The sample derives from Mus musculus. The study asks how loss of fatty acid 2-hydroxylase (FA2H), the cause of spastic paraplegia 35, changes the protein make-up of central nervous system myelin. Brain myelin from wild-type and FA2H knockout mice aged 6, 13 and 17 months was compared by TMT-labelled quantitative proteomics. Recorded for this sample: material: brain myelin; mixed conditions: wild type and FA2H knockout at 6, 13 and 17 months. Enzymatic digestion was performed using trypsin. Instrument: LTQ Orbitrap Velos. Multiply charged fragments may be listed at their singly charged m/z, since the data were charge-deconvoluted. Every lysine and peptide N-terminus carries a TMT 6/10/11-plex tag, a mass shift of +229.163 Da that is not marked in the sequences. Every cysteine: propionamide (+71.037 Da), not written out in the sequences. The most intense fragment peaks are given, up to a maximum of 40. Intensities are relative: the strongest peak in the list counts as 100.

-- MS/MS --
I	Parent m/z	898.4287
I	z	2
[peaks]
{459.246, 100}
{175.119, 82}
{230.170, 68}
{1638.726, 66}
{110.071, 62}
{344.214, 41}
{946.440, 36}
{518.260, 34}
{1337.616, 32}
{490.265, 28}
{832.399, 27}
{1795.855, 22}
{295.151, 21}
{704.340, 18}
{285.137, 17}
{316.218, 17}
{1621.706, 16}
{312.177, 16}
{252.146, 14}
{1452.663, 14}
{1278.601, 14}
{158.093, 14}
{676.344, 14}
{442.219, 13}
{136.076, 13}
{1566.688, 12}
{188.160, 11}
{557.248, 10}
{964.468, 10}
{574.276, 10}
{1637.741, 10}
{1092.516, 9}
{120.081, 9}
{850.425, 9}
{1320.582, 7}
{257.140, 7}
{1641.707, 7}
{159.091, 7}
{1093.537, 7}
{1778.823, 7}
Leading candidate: NCWQNYLDFHR
Chance of being right: 0.99
Calculated mass: 1794.8463 Da; Mass error: -1.9 ppm; Explained intensity: 84%; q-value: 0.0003; Protein match: Cytochrome c oxidase subunit 6B1 (Cox6b1, P56391); Protein positions: 29-39; Taxon: Mus musculus
Peak assignments:
110.071  immonium H
120.081  immonium F
136.076  immonium Y
158.093  y1-NH3
159.091  immonium W
175.119  y1
230.170  intact tag
257.140  int FH-CO
285.137  int FH
295.151  y2-NH3
312.177  y2
316.218  a1
344.214  b1
442.219  y3-NH3
459.246  y3
490.265  a2
518.260  b2
557.248  y4-NH3
574.276  y4
676.344  a3
704.340  b3
832.399  b4
850.425  y6
946.440  b5
964.468  y7
1092.516  y8
1278.601  y9
1320.582  b8-NH3
1337.616  b8
1452.663  y10
1795.855  parent